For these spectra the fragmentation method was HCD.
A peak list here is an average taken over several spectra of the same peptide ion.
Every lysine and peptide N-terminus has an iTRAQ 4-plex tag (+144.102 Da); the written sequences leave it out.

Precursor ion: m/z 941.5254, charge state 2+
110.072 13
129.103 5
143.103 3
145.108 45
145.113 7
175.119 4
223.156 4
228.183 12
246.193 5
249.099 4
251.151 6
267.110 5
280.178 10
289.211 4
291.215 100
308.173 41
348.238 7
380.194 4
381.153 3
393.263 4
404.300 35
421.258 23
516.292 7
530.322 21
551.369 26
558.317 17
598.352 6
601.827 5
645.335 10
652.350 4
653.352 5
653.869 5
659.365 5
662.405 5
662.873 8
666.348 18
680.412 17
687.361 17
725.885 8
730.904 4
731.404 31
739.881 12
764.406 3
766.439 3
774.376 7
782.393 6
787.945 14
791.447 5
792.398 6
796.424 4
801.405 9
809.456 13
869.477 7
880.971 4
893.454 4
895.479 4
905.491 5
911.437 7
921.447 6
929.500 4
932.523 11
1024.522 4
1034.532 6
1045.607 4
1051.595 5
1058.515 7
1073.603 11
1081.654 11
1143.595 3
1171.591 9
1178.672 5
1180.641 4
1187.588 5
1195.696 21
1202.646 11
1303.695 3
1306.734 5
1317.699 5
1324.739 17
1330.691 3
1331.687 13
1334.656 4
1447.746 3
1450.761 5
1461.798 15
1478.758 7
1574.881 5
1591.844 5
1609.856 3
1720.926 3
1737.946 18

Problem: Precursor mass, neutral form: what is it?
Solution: Multiplying (m/z − 1.00728) by 2 gives a neutral mass of 1881.036 Da.

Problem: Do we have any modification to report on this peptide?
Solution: No modifications to list.

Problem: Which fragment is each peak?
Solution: 291.215: y1; 145.108: intact tag; 308.173: b1; 404.300: y2; 731.404: y9(2+); 551.369: y3; 421.258: b2; 530.322: a3; 1195.696: y7; 666.348: b8(2+); 1324.739: y8; 687.361: b4; 558.317: b3; 680.412: y4; 1461.798: y9; 787.945: y10(2+); 809.456: y5; 1331.687: b8; 110.072: immonium H; 739.881: b9(2+); 932.523: precursor-H2O(2+); 1202.646: b7; 1081.654: y6; 1073.603: b6; 280.178: a1; 645.335: int. ENKE; 801.405: b5; 662.873: y8(2+); 516.292: int. ENK; 1478.758: b9; 598.352: y7(2+); 251.151: int. LH; 662.405: y4-H2O; 1574.881: y10; 653.352: int. HENK; 791.447: y5-H2O; 267.110: int. HE; 1178.672: y7-NH3; 659.365: a4; 601.827: b7(2+); 1306.734: y8-H2O; 653.869: y8-H2O(2+); 1591.844: b10; 1450.761: a9; 249.099: int. HE-H2O; 1045.607: a6; 393.263: a2; 380.194: int. LHE; 223.156: int. LH-CO; 796.424: b10(2+); 1303.695: a8; 381.153: int. HEN

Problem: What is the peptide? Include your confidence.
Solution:
1) YLHENKEEFLK, 99%

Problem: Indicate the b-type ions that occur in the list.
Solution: b1, b2, b3, b4, b5, b6, b7, b8, b9 and b10.

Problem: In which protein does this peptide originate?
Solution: Phosphoethanolamine N-methyltransferase (PMT, Q8IDQ9), residues 220 to 230.

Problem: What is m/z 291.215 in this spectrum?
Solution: The peak at m/z 291.215 is assigned to y1, which represents the last residue (K), charge 1+.